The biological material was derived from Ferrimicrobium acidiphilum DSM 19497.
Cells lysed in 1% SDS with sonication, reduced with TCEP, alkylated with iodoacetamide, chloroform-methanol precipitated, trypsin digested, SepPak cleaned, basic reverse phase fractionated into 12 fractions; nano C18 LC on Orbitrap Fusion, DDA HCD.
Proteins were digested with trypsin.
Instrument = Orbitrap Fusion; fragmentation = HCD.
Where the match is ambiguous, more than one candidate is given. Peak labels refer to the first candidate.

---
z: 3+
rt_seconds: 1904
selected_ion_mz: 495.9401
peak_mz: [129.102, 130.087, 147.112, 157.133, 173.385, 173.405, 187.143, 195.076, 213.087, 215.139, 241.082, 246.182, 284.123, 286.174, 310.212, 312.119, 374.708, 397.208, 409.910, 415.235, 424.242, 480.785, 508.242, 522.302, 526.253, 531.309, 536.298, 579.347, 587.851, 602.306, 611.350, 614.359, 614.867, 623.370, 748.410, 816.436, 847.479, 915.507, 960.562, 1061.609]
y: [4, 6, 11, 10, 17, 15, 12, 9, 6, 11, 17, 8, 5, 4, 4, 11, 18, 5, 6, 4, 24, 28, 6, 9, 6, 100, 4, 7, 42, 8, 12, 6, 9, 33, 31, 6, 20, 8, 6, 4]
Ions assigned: 147.11 = y1 | 246.18 = y2 | 611.35 = y5 | 748.41 = y6 | 374.71 = y6++ | 847.48 = y7 | 424.24 = y7++ | 960.56 = y8 | 480.79 = y8++ | 1061.61 = y9 | 531.31 = y9++ | 587.85 = y10++ | 623.37 = y11++ | 241.08 = b2 | 312.12 = b3 | 526.25 = b5 | 129.10 = y1-H2O | 130.09 = y1-NH3 | 415.24 = y7-H2O++ | 522.30 = y9-H2O++ | 614.36 = y11-H2O++ | 508.24 = b5-H2O | 213.09 = a2 | 284.12 = a3 | 187.14 = int LT-CO | 215.14 = int LT | 286.17 = int ALT
Possible identities:
#1 [-17.0265]-QEALTLVHDHLVK - near certain, 99%
Modified residues: cyclisation to pyroglutamate on the N-terminus | Calculated mass: 1484.7987 Da | Precursor error: -0.2 ppm | Share of listed intensity explained: 80% | Cleavages seen: 9 of 12 | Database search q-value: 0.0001 | Protein: Putative ABC transporter-binding protein (FEAC_27220, A0A0D8FQH5) | Residues: 191-203 | Measured neutral mass: 1484.798 Da | Residues whose order the peaks leave open: Q1-E2, D9-L11